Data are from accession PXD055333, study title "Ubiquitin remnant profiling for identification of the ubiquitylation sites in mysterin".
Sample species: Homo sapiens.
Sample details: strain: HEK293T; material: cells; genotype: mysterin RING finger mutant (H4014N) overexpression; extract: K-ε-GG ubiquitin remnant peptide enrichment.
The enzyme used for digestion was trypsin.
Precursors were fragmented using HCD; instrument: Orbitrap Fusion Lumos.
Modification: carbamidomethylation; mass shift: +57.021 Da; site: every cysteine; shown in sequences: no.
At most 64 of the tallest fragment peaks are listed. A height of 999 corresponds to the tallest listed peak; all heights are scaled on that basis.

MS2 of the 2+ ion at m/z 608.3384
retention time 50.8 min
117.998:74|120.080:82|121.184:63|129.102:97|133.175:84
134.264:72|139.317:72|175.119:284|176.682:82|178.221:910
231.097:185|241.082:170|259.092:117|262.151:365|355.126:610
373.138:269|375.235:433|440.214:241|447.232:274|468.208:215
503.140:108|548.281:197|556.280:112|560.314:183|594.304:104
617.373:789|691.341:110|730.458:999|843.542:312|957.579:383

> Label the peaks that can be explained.
175.119: y1 +R, 262.151: y2 +S, 375.235: y3 +I, 617.373: y4 +K(gg), 730.458: y5 +L, 843.542: y6 +L, 957.579: y7 +N, 259.092: b2 +EE, 373.138: b3 +N, 241.082: b2-18, 355.126: b3-18, 468.208: b4-18, 231.097: a2

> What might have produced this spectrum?
- EENLLK(gg)ISR (99%)

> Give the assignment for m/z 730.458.
What appears at m/z 730.458 is y5, namely the last 5 residues (LKISR), charge 1+.